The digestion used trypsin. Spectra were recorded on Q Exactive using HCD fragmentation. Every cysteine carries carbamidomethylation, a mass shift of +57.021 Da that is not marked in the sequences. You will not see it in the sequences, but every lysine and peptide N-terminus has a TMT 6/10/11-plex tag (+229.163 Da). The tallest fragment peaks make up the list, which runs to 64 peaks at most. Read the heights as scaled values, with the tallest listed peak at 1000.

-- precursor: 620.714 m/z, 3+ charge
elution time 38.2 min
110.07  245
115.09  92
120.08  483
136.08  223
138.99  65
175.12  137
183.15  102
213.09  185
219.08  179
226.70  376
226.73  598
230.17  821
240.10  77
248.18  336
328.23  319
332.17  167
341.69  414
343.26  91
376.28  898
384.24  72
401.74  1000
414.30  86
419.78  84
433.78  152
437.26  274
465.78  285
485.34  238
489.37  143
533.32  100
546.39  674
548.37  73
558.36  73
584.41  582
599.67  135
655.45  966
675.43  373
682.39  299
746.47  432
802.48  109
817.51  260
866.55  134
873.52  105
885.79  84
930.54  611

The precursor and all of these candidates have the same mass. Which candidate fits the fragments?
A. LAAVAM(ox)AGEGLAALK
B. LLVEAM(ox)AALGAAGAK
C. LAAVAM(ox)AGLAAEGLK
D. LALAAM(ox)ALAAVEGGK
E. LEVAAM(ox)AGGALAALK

LAAVAM(ox)AGLAAEGLK (C). Matched b and y fragment ions: 10 for A, 2 for B, 14 for C, 3 for D and 3 for E.

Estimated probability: 99%
Fragment matches: internal AM(ox) at 219.08 | cleaved tag at 230.17 | b1 at 343.26 | y1 at 376.28 | b2 at 414.30 | b3 at 485.34 | y2 at 489.37 | y3 at 546.39 | b4 at 584.41 | b5 at 655.45 | y4 at 675.43 | y5 at 746.47 | b6 at 802.48 | y6 at 817.51 | b8-CH4SO at 866.55 | b7 at 873.52 | b8 at 930.54